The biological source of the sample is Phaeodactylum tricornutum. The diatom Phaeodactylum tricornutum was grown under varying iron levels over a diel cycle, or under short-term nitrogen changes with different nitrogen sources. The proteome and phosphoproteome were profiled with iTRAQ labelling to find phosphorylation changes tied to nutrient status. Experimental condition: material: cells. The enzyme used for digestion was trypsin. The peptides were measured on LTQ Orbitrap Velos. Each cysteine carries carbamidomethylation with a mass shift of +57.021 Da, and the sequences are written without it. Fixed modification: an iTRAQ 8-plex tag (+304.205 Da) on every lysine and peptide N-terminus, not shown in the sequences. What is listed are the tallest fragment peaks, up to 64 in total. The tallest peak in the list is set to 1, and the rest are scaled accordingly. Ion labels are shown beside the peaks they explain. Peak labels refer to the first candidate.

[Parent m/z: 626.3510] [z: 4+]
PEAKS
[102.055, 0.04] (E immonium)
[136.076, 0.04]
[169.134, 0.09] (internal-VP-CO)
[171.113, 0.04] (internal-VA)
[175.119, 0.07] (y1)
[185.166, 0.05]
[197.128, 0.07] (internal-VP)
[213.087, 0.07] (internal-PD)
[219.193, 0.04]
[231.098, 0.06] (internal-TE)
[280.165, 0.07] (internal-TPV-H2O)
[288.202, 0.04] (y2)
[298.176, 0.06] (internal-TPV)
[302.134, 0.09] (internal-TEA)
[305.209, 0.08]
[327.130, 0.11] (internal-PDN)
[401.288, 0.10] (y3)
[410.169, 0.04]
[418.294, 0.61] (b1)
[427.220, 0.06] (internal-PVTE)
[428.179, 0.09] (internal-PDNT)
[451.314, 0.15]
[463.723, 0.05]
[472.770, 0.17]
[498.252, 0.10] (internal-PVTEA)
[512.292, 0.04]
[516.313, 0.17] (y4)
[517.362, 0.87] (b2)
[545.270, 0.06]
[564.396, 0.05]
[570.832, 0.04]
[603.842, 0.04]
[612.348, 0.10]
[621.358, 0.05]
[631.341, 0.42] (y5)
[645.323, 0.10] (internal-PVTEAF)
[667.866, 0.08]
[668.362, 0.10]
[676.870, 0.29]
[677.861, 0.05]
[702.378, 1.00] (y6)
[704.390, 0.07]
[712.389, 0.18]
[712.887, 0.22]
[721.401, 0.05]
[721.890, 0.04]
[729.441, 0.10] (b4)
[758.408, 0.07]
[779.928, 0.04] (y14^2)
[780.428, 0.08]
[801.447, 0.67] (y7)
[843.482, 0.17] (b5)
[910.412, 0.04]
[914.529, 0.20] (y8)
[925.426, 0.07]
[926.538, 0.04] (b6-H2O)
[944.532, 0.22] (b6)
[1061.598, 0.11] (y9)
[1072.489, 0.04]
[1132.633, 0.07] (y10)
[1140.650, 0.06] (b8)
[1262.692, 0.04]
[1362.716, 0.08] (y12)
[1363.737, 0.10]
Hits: {"IVPDNTPVTEAFLVADDILR": "99%"}
Calculated mass: 2501.3684 Da; Mass error: +2.6 ppm; Intensity explained: 71%; Bond coverage: 16 of 19; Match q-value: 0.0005; Organism: Phaeodactylum tricornutum; Precursor neutral mass: 2501.375 Da